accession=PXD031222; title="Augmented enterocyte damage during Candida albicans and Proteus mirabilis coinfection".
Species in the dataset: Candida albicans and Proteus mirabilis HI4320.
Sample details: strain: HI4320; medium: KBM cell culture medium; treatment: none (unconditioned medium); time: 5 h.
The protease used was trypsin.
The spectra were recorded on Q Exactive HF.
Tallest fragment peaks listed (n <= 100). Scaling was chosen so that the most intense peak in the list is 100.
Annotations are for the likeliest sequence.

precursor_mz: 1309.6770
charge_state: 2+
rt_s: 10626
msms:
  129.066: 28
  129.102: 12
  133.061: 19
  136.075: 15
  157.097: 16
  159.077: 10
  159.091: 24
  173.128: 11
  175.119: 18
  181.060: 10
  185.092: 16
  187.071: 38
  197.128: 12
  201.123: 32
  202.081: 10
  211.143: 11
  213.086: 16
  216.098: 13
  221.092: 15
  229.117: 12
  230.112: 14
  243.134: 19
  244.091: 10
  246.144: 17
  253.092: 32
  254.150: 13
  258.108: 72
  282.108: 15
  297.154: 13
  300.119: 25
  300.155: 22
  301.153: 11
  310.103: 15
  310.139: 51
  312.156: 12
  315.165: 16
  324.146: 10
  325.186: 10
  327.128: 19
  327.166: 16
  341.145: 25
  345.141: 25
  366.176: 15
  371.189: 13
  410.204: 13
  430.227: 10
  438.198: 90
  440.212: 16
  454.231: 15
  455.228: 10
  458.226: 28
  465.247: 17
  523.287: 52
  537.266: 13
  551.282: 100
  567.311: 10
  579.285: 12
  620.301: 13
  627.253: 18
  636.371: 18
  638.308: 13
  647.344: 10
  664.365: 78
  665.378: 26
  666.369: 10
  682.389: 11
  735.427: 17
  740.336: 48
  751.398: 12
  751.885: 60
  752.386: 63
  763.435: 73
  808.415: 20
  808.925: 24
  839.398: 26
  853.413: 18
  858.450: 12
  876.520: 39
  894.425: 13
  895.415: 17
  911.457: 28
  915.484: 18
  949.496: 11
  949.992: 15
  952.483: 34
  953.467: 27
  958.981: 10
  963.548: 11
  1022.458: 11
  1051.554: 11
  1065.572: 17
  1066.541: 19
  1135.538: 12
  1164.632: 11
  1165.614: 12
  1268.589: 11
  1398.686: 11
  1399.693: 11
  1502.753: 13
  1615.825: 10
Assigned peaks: 129.07 is b2+; 133.06 is y1+; 159.09 is imm(W); 229.12 is y2-NH3+; 230.11 is a3+; 246.14 is y2+; 258.11 is b3+; 315.17 is y3-H2O+; 371.19 is b4+; 430.23 is a5+; 440.21 is b5-H2O+; 458.23 is b5+; 537.27 is b6-H2O+; 894.43 is y8-NH3+; 895.42 is b9+; 911.46 is y8+; 1268.59 is y11-NH3+
Proposed sequence: AGELSPPDQILVLSTWHDLVNSIN
Conf.: 0.90
Modifications: none; Calculated monoisotopic mass: 2617.3388 Da; Precursor error: +0.3 ppm; Organism: Proteus mirabilis; Stretches of unproven order: A1-G2, P6-Q9, I10-W16, H17-S22